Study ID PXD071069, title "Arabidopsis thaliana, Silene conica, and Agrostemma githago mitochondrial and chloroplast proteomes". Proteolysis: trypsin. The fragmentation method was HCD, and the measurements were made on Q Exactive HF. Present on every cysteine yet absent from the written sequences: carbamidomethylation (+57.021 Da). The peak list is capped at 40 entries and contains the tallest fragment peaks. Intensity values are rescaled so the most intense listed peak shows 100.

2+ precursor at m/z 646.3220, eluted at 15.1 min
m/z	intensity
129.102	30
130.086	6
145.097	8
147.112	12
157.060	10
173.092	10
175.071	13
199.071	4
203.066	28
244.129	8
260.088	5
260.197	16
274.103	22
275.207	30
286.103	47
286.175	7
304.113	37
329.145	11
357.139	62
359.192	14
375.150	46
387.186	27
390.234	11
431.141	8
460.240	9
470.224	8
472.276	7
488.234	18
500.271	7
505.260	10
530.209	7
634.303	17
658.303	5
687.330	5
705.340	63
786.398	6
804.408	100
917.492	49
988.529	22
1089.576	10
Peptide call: SDTAIVAEDDKK
Confidence: 99%
Modifications: none | Elemental formula: C53H90N14O23 | Precursor error: -0.7 ppm | Residues the ladder does not order: S1-D2
Annotated peaks:
  147.112 y1 +K
  275.207 y2 +K
  390.234 y3 +D
  505.260 y4 +D
  634.303 y5 +E
  705.340 y6 +A
  804.408 y7 +V
  917.492 y8 +I
  988.529 y9 +A
  1089.576 y10 +T
  203.066 b2 +SD
  304.113 b3 +T
  375.150 b4 +A
  488.234 b5 +I
  129.102 y1-H2O
  130.086 y1-NH3
  687.330 y6-H2O
  786.398 y7-H2O
  286.103 b3-H2O
  357.139 b4-H2O
  470.224 b5-H2O
  175.071 a2
  460.240 a5
  145.097 internal-TA-CO
  173.092 internal-TA
  244.129 internal-DK
  286.175 internal-TAI
  431.141 internal-AEDD